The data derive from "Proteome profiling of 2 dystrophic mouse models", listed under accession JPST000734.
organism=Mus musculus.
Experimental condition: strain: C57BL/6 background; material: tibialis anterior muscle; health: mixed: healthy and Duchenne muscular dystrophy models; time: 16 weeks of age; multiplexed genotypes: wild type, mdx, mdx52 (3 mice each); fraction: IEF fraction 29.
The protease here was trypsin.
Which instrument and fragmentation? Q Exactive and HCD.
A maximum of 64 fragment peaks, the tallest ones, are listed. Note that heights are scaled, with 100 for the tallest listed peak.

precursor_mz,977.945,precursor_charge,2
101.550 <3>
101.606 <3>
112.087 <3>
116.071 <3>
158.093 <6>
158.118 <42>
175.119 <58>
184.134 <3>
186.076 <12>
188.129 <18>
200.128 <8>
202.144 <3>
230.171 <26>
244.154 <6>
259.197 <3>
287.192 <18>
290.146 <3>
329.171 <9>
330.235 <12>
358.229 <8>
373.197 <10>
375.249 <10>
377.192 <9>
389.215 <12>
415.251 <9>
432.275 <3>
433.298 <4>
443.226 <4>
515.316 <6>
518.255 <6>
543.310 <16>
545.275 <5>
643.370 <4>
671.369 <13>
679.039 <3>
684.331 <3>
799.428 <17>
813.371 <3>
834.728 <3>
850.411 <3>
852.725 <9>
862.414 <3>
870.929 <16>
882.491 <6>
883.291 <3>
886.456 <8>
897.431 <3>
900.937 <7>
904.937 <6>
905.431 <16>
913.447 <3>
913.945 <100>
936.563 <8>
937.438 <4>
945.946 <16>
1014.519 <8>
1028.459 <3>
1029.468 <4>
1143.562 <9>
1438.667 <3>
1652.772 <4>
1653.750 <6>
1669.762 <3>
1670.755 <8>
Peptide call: (tmt)-GAGQQQSQEM(ox)M(ox)EVDR
Probability: 99%
PTMs: a TMT 6/10/11-plex tag on the N-terminus, oxidation on M10 and oxidation on M11; Formula: C73[13C]4H128N23[15N]O31S2; Matched intensity: 41%; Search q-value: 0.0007; Precursor neutral mass: 1953.875 Da
Identified fragments: 175.119 = y1 +R, 290.146 = y2 +D, 389.215 = y3 +V, 518.255 = y4 +E, 287.192 = b1 +(tmt)-G, 358.229 = b2 +A, 415.251 = b3 +G, 543.310 = b4 +Q, 671.369 = b5 +Q, 799.428 = b6 +Q, 886.456 = b7 +S, 1014.519 = b8 +Q, 1143.562 = b9 +E, 158.093 = y1-NH3, 259.197 = a1, 330.235 = a2, 515.316 = a4, 643.370 = a5, 945.946 = p-CH4SO^2, 112.087 = R-NH3 immonium, 230.171 = tag ion